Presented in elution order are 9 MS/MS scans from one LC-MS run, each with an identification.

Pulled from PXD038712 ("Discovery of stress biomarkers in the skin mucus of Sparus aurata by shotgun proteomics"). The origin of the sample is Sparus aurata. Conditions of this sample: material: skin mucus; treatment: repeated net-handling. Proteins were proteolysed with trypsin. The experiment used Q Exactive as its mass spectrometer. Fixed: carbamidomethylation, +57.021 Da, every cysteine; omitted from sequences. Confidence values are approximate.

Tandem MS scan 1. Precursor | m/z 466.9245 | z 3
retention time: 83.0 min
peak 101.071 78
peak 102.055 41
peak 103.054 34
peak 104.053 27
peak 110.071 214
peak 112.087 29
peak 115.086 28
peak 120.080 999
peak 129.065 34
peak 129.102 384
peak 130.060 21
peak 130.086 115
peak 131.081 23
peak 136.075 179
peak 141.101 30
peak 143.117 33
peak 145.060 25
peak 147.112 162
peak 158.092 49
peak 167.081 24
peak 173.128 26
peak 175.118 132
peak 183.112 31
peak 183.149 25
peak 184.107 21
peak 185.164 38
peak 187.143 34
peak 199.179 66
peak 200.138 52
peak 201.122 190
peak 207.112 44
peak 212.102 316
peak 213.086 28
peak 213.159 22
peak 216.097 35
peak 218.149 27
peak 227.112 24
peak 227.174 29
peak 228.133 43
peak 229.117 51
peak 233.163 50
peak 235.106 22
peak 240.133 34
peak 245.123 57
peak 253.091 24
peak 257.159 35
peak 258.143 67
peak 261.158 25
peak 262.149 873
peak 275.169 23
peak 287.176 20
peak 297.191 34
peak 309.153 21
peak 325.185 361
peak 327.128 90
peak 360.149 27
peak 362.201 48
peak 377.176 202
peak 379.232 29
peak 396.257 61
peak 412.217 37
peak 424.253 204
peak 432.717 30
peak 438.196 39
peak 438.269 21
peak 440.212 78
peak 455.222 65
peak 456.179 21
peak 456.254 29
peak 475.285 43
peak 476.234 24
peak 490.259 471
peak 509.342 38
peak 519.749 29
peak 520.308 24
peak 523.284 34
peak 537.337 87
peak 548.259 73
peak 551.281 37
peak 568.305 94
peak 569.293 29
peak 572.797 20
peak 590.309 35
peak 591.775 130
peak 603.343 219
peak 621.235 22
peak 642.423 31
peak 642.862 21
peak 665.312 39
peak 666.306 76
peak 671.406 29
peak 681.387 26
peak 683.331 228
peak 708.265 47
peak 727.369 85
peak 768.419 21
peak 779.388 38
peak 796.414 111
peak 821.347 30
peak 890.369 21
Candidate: DIKPDNLLLDSR
Match confidence: confident
Ions assigned:
ion	m/z
imm R-NH3	112.087
y1-NH3	158.092
y1	175.118
a2	201.122
b2	229.117
y2-NH3	245.123
y2	262.149
internal PDN	327.128
y3-NH3	360.149
y3	377.176
internal PDNL	440.212
internal KPDN	455.222
y4	490.259
b5-H2O	551.281
b5	569.293
y5	603.343
b6-NH3	666.306
b6	683.331
a7	768.419
b7-NH3	779.388
b7	796.414
Likely also present: PNIVLFSGSSHHDLSQK (4+), giving y1 147.112, b2 212.102, y2 275.169, b3 325.185, y3 362.201, b4 424.253, y4 475.285, b5 537.337, y5 590.309, y6 727.369

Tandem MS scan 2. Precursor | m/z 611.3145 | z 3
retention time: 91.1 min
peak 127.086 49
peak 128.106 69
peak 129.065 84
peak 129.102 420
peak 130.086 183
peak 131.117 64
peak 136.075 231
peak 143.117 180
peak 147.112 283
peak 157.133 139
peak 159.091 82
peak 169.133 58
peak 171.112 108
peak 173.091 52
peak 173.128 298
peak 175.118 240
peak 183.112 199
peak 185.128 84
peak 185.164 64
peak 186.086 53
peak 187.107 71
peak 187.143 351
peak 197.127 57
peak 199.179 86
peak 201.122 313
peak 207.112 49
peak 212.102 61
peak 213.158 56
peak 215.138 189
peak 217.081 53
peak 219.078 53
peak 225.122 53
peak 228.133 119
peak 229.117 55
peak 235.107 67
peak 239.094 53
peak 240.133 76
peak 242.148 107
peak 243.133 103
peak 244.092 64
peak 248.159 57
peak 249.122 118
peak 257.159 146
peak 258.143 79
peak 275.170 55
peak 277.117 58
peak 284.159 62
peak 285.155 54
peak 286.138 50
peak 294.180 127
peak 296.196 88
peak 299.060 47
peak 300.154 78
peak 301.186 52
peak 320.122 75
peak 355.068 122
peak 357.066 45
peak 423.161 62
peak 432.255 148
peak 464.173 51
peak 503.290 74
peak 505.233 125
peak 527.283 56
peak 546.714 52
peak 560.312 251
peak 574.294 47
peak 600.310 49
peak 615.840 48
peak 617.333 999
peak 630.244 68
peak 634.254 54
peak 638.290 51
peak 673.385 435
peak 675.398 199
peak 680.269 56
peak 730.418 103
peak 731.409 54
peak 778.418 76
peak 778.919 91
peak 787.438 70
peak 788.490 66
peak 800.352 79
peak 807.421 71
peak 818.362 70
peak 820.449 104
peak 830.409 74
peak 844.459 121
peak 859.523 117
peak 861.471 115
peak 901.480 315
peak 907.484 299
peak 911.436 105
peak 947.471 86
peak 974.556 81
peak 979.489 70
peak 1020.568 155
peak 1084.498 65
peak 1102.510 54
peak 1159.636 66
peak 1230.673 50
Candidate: SSSGGTGGGIGLGGGLGGAGTVR
Match confidence: probable
Ions assigned:
ion	m/z
y1	175.118
internal GGA	186.086
internal GGI	228.133
internal GTV-H2O	240.133
b3-H2O	244.092
y2-NH3	257.159
internal GTV	258.143
internal GGGI	285.155
y4	432.255
y5	503.290
y6	560.312
y7-NH3	600.310
y7	617.333
b9-H2O	630.244
y8	730.418
y9	787.438
b11-H2O	800.352
b11	818.362
y10	844.459
y11	901.480
b15-H2O	1084.498
b15	1102.510

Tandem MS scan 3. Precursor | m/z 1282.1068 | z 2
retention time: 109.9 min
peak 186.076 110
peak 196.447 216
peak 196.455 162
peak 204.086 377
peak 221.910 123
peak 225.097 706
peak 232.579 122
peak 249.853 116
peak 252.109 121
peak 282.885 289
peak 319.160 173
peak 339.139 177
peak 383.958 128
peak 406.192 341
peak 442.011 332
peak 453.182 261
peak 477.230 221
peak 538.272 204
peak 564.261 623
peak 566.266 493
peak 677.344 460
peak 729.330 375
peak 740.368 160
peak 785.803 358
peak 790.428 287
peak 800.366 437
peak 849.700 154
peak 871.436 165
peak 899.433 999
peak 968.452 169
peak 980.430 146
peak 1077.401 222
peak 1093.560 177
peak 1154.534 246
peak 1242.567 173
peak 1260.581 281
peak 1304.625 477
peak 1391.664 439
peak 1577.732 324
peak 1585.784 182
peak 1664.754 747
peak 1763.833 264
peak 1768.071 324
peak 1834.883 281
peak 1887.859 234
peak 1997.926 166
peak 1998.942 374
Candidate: SHNGGIYAVSWSPDSSQLISASGDK
Match confidence: confident
Ions assigned:
ion	m/z
b2	225.097
internal HN	252.109
y3	319.160
b3	339.139
y4	406.192
b5	453.182
y5	477.230
a6	538.272
y6	564.261
b6	566.266
y7	677.344
b7	729.330
y8	790.428
b8	800.366
a9	871.436
b9	899.433
b10-H2O	968.452
b11-H2O	1154.534
y13	1304.625
y14	1391.664
y15	1577.732
y16	1664.754
y17	1763.833
y18	1834.883
y19	1997.926
y19 13C	1998.942

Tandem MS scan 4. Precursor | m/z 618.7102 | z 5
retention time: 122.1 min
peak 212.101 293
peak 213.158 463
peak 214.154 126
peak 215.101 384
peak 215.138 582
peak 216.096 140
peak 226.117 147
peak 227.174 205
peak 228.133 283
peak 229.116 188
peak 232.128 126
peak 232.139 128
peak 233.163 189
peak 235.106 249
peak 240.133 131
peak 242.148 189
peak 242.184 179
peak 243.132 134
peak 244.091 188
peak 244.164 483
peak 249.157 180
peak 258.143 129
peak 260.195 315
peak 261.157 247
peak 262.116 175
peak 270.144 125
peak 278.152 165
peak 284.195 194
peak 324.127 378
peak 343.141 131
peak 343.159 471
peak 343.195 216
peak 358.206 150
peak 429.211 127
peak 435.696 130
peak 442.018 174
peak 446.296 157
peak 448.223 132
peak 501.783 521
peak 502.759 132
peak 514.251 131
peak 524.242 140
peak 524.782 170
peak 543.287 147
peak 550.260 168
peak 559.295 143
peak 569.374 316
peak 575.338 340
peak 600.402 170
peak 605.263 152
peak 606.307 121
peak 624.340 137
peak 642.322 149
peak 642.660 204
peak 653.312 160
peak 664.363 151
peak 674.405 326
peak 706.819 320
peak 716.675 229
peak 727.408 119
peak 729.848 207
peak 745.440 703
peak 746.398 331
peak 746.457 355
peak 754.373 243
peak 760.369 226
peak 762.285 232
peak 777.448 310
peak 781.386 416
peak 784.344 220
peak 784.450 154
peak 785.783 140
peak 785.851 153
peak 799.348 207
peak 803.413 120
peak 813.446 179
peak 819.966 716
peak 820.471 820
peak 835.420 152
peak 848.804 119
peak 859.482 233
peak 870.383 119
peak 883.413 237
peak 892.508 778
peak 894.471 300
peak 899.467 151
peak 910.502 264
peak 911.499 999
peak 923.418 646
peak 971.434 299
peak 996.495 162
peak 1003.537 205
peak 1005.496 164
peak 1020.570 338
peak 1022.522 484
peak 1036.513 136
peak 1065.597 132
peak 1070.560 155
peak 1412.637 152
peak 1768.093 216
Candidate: ALSDHHVYLEGTLLKPNMVTAGHSCPNK
Match confidence: probable
Ions assigned:
ion	m/z
a3	244.164
y2	261.157
y3	358.206
y8++	435.696
y14+++	514.251
b5	524.242
y5	605.263
y18+++	642.322
y18+++ 13C	642.660
b12-H2O++	653.312
y13++	706.819
b7	760.369
y7	799.348
y8	870.383
b8	923.418
y9	971.434
b9	1036.513
y13	1412.637

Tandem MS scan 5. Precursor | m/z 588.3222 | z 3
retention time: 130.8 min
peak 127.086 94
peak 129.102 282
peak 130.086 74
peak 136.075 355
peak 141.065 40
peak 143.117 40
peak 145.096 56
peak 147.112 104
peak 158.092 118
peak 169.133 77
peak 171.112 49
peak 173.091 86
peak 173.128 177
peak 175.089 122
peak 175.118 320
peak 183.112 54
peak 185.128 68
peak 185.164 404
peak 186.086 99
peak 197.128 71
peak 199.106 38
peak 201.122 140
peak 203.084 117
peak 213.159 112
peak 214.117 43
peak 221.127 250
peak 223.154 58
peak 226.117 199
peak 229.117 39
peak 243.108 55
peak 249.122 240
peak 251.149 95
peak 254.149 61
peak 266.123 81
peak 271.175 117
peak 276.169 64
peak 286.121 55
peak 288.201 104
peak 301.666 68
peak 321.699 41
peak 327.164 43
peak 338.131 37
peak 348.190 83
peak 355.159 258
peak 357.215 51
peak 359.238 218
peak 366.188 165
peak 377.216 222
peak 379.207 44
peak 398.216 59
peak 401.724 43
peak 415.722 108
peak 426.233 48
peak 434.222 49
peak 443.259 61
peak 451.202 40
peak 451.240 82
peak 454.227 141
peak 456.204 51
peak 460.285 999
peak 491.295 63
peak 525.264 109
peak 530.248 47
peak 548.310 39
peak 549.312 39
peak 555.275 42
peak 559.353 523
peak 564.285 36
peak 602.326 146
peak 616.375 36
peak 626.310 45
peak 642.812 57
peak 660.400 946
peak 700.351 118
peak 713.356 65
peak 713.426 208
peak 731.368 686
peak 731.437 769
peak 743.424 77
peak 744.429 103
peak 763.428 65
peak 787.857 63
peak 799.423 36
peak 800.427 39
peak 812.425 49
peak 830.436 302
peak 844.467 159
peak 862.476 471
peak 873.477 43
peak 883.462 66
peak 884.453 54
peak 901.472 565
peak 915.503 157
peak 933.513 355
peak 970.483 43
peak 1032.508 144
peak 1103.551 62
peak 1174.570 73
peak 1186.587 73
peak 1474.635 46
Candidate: KFTPQEVAMATVTALR
Match confidence: confident
Ions assigned:
ion	m/z
internal VA-CO	143.117
internal AT-CO	145.096
y1-NH3	158.092
internal VA	171.112
internal AT	173.091
internal TV-CO	173.128
internal AM-CO	175.089
y1	175.118
internal TV-H2O	183.112
internal AL	185.128
internal TP	199.106
internal TV	201.122
internal AM	203.084
internal FT-CO	221.127
internal PQ	226.117
internal EV	229.117
internal FT	249.122
y2-NH3	271.175
b2	276.169
y2	288.201
b5++	301.666
y6-H2O++	321.699
internal TPQ	327.164
internal PQE	355.159
y7-H2O++	357.215
y3	359.238
b6++	366.188
b3	377.216
b7++	415.722
y4-NH3	443.259
b8++	451.240
internal PQEV	454.227
internal TPQE	456.204
y4	460.285
internal PQEVA	525.264
y5	559.353
b5	602.326
y6	660.400
b6-H2O	713.356
y7-H2O	713.426
b6	731.368
y7	731.437
b7-H2O	812.425
b7	830.436
y8-H2O	844.467
y8	862.476
a8	873.477
b8-H2O	883.462
b8-NH3	884.453
b8	901.472
y9-H2O	915.503
y9	933.513
b9	1032.508
b10	1103.551
b11-H2O	1186.587

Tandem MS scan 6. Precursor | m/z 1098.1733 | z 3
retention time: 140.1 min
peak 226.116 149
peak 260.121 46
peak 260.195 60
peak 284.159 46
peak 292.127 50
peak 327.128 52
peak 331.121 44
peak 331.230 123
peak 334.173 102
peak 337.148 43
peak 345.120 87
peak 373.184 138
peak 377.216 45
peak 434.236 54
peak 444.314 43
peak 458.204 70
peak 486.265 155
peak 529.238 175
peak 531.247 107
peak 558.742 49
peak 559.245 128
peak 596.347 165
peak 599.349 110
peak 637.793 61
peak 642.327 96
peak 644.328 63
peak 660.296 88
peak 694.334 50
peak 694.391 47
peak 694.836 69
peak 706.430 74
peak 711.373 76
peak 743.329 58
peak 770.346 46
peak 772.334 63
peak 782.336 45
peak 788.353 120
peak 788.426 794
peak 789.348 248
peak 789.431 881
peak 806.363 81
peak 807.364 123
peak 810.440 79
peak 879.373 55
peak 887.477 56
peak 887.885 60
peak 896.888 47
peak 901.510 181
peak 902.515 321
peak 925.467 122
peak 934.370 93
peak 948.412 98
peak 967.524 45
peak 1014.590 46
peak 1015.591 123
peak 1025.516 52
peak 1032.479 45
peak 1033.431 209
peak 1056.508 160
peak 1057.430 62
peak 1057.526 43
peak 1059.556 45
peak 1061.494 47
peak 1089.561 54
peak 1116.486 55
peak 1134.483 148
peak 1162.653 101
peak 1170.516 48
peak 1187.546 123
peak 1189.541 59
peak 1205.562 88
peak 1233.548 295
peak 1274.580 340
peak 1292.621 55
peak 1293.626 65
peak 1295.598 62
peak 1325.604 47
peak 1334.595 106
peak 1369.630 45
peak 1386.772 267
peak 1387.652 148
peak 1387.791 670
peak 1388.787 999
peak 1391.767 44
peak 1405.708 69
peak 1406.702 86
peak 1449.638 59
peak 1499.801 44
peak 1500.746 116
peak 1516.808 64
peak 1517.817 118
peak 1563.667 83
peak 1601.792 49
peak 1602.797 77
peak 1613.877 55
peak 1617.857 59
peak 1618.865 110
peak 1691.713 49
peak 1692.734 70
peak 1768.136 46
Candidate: MMVDRDGEVTVTNDGATILSMMDVDHQIAK
Match confidence: probable
Ions assigned:
ion	m/z
internal TND	331.121
y3	331.230
b10-H2O++	558.742
y5	596.347
y11++	637.793
y12++	694.334
y12++ 13C	694.836
y6	711.373
b14++	782.336
y7	810.440
b17-H2O++	887.885
b17++	896.888
y8	925.467
b8	934.370
b9	1033.431
y9	1056.508
b10	1134.483
y10-NH3	1170.516
y10	1187.546
a11	1205.562
b11	1233.548
y11	1274.580
b12	1334.595
y12	1387.652
y13	1500.746
b14	1563.667
y14	1601.792
y14 13C	1602.797
b16	1691.713
Likely also present: LGYAGNTEPQFIIPSCIAIK (2+), giving y2 260.195, b3 334.173, y4 444.314, y7 788.426, b8 806.363, y8 901.510, y9 1014.590, y12 1386.772

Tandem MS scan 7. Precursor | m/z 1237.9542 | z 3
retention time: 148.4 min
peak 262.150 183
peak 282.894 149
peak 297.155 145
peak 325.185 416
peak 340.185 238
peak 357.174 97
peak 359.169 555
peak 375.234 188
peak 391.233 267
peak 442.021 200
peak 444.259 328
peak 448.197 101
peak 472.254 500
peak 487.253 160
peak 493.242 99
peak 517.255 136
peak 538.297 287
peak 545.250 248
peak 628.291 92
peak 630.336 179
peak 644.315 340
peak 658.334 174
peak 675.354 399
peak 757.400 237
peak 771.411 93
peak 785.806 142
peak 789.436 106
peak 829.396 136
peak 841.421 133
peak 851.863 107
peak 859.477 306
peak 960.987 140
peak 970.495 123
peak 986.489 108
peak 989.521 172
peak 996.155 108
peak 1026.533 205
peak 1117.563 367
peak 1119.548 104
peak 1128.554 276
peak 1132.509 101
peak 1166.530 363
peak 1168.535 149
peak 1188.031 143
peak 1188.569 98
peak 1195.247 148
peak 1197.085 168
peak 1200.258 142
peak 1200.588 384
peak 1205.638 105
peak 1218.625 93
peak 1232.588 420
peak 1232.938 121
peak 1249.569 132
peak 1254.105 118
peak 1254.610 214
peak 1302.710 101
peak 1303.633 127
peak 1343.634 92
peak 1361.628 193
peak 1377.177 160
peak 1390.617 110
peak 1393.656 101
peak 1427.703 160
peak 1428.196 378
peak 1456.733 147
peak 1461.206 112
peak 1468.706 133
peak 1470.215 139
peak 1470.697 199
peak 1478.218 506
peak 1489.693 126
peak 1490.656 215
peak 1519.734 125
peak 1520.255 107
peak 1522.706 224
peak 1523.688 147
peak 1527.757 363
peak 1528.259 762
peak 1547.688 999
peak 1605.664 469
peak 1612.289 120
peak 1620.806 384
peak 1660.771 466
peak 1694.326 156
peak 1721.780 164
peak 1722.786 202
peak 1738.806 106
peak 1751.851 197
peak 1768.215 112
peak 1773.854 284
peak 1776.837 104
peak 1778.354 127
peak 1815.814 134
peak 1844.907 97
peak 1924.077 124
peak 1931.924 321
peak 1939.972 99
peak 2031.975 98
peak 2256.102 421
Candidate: IPNFWVTTFVNHPQVSALLGEEDEEALHYLSR
Match confidence: confident
Ions assigned:
ion	m/z
y2	262.150
b3	325.185
internal PNF	359.169
y3	375.234
a4	444.259
internal NFW	448.197
b4	472.254
y4	538.297
internal PNFW	545.250
a5	630.336
internal PNFWV	644.315
b5	658.334
y5	675.354
b6	757.400
y6-NH3	771.411
b14++	841.421
y7	859.477
b17-H2O++	960.987
b18++	1026.533
y9	1117.563
y20-H2O++	1119.548
y20++	1128.554
y21-NH3++	1188.569
y21++	1197.085
y31+++	1200.258
y31+++ 13C	1200.588
b10	1205.638
y10	1232.588
y22++	1254.105
y22++ 13C	1254.610
y23++	1303.633
y11	1361.628
y24++	1377.177
y25++	1427.703
y25++ 13C	1428.196
b12	1456.733
y26++	1478.218
y12	1490.656
y27++	1527.757
y27++ 13C	1528.259
y13	1547.688
y28-NH3++	1612.289
y28++	1620.806
y14	1660.771
y29++	1694.326
y15	1773.854
y16	1844.907
y17	1931.924
y20	2256.102

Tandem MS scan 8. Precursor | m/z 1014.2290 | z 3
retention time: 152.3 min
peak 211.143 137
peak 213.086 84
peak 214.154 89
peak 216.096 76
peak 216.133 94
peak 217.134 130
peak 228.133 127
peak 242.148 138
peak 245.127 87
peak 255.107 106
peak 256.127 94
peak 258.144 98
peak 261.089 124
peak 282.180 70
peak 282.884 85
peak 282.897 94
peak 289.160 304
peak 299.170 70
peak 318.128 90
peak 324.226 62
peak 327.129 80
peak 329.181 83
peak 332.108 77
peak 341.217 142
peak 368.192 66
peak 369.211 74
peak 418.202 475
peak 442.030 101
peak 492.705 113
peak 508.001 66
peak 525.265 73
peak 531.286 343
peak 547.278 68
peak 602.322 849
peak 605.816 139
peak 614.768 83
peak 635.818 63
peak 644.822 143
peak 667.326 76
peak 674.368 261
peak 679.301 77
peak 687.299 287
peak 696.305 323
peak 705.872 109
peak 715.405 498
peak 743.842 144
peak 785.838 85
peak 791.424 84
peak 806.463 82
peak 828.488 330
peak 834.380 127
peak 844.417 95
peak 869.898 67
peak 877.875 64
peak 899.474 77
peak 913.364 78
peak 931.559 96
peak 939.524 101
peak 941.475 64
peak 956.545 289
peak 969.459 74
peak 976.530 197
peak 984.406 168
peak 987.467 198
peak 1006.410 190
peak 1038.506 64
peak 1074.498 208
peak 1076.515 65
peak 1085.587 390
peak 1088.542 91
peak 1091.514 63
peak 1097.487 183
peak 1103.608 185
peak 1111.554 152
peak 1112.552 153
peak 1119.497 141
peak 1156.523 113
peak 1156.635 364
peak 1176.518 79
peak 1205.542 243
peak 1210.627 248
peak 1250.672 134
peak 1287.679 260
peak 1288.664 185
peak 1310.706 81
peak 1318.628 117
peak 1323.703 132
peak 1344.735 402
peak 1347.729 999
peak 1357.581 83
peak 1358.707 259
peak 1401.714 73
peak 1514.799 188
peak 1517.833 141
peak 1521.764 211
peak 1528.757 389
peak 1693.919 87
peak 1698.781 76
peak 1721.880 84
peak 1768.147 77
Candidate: KLPNDIAETEVISLGLPFGDVTNLLMLK
Match confidence: probable
Ions assigned:
ion	m/z
internal SLG	258.144
internal PND	327.129
internal TNL	329.181
internal NLL	341.217
b10-H2O++	547.278
b11++	605.816
y12++	674.368
b13++	705.872
y8	931.559
y18-H2O++	956.545
y10-H2O	1085.587
y10	1103.608
b10	1111.554
b10 13C	1112.552
b11	1210.627
y11	1250.672
b12	1323.703
y12	1347.729
y14	1517.833
b16	1693.919

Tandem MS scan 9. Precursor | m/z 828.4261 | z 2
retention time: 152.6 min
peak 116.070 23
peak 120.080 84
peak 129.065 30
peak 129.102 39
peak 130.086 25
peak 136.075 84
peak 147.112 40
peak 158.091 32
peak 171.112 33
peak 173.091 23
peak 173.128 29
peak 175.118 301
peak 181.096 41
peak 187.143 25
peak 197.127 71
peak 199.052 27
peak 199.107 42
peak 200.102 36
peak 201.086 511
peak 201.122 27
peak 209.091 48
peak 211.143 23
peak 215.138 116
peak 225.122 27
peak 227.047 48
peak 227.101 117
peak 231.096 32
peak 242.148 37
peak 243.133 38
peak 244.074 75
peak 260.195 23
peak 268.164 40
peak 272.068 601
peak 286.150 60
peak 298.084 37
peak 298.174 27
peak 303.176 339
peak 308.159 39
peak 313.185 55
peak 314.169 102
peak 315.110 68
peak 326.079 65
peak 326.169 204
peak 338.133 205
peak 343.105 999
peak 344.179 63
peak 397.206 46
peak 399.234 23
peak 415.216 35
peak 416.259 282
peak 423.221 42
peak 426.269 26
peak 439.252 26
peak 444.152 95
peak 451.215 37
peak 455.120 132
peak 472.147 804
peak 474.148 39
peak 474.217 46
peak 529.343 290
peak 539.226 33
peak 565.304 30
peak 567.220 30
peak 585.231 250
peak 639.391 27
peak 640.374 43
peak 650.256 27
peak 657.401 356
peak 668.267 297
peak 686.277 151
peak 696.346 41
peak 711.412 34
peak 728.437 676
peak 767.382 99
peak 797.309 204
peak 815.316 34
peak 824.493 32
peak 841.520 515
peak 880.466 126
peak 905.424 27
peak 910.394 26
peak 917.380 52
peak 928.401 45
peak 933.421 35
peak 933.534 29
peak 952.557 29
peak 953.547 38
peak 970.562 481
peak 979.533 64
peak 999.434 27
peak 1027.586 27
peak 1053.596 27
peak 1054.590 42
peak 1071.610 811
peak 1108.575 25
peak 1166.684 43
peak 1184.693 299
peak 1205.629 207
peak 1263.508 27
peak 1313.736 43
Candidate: [-17.0265]-QPELPEVIAMLNYR
Match confidence: probable
Ions assigned:
ion	m/z
imm Y	136.075
y1-NH3	158.091
y1	175.118
a2	181.096
b2	209.091
b3	338.133
a4	423.221
b4	451.215
y4	565.304
y5	696.346
y6	767.382
y7	880.466
y8	979.533
y9	1108.575
y10	1205.629